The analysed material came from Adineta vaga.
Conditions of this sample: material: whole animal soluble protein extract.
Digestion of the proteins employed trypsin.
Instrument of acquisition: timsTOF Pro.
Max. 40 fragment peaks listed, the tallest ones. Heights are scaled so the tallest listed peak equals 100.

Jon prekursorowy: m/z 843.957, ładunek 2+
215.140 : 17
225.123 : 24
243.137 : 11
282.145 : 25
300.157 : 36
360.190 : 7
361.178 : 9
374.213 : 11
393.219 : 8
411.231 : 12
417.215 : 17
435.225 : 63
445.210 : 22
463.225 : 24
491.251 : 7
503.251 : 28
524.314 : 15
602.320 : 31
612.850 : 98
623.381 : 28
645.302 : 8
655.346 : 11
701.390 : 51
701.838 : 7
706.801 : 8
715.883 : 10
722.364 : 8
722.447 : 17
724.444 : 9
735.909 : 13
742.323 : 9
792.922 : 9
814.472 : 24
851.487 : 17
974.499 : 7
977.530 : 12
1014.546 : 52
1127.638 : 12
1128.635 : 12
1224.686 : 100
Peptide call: none found
Precursor neutral mass: 1685.899 Da